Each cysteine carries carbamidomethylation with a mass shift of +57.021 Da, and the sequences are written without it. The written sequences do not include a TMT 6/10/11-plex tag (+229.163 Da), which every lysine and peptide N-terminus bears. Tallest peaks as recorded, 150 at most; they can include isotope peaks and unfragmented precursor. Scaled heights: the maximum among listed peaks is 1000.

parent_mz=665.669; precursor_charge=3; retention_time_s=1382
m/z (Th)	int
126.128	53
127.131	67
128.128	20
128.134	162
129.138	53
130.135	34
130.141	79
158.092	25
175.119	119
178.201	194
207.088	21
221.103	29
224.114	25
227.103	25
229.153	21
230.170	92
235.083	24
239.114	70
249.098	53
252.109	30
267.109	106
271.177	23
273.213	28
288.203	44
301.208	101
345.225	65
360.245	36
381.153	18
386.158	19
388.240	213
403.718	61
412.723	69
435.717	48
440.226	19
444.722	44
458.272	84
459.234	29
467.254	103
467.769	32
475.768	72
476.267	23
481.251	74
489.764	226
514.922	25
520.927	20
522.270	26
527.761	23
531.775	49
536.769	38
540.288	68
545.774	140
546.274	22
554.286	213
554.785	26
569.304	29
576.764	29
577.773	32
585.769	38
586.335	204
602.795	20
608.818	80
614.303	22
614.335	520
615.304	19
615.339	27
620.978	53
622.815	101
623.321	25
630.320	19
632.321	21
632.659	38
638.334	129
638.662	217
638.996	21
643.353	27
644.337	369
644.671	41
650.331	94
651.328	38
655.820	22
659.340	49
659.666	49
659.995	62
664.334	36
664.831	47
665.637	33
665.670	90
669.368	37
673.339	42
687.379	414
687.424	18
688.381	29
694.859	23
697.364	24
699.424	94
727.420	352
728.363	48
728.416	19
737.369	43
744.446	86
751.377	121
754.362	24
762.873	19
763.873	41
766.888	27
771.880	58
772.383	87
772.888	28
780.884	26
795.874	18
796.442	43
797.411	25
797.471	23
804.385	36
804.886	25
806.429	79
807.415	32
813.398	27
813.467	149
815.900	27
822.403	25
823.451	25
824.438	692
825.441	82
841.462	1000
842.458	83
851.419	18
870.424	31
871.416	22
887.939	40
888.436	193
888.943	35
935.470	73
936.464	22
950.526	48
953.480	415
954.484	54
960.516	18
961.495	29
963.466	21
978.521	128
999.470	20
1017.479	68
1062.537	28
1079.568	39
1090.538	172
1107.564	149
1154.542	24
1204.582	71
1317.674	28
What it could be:
* ASPELNHEHTQSM(+15.99)LR	99%
Modified residues: oxidation on M13; Bond coverage: 13 of 14; Source protein: Acetyl-CoA carboxylase 2 (Acacb, E9Q4Z2); Organism: Mus musculus; Neutral mass: 1993.985 Da; Order not fixed by the main ion series: P3-E4
Explained peaks: b(6) = 841.462 | b(6)-NH3 = 824.438 | b(4) = 614.335 | y(8)-CH4SO = 953.480 | y(6)-CH4SO = 687.379 | parent-CH4SO+++ = 644.337 | b(5) = 727.420 | b(7)++ = 489.764 | b(2) = 388.240 | b(8)++ = 554.286 | y(5)-CH4SO = 586.335 | y(7) = 888.436 | b(8)-NH3 = 1090.538 | tag reporter = 128.134 | b(8) = 1107.564 | a(6) = 813.467 | b(8)-NH3++ = 545.774 | b(7) = 978.521 | y(6) = 751.377 | y(1) = 175.119 | HE internal = 267.109 | b(9)++ = 622.815 | b(1) = 301.208 | a(5) = 699.424 | y(5) = 650.331 | whole tag = 230.170 | parent+++ = 665.670 | y(13)-CH4SO++ = 772.383 | y(4)-CH4SO = 458.272 | b(6) isotope = 842.458 | b(6)-NH3 isotope = 825.441 | tag reporter = 130.141 | b(7)-NH3++ = 481.251 | y(10)-CH4SO = 1204.582 | HT internal = 239.114 | y(7)-CH4SO++ = 412.723 | y(8) = 1017.479 | tag reporter = 127.131 | parent-H2O+++ isotope = 659.995 | b(12)-H2O++ = 771.880 | y(8)-CH4SO isotope = 954.484 | tag reporter = 126.128 | tag reporter = 129.138 | HE-H2O internal = 249.098 | parent-H2O+++ = 659.666 | a(7) = 950.526 | b(11)-H2O++ = 728.363 | y(7)-H2O++ = 435.717 | y(2) = 288.203 | y(7)++ = 444.722 | b(11)++ = 737.369 | b(10)++ = 673.339 | parent-CH4SO+++ isotope = 644.671 | a(8) = 1079.568 | y(13)++ = 804.385 | a(2) = 360.245 | tag reporter = 130.135 | y(9)++ = 577.773 | y(7)-H2O = 870.424 | NH internal = 252.109 | b(7)-NH3 = 961.495 | y(6)-CH4SO isotope = 688.381 | HT-H2O internal = 221.103 | y(13)-CH4SO++ isotope = 772.888 | y(11)-CH4SO = 1317.674 | a(1) = 273.213 | b(4) isotope = 615.339 | y(4) = 522.270 | b(8)++ isotope = 554.785 | b(12)++ = 780.884 | PE internal = 227.103 | b(9)++ isotope = 623.321 | b(6)-H2O = 823.451 | y(13)++ isotope = 804.886 | y(1)-NH3 = 158.092 | NH-CO internal = 224.114 | y(9) = 1154.542 | y(2)-NH3 = 271.177 | y(7)-NH3 = 871.416 | b(9)-NH3++ = 614.303 | b(8)-NH3++ isotope = 546.274 | y(5)-H2O = 632.321 | y(8)-H2O = 999.470 | tag reporter = 128.128 | y(13)-NH3++ = 795.874 | b(7)-H2O = 960.516 | NHE internal = 381.153

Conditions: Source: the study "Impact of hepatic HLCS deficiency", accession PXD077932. The sample material stems from Mus musculus. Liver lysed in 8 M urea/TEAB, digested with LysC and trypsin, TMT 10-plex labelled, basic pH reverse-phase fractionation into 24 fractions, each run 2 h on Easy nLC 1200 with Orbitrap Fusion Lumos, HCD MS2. Recorded for this sample: run type: fraction series; material: liver; genotype: Hlcs floxed; time: 24 h fasted; tmt mix: eGFP-injected control and iCre-injected Hlcs liver knockout; fraction: 10. Protease used: trypsin. The fragmentation method was HCD, and the measurements were made on Orbitrap Fusion Lumos.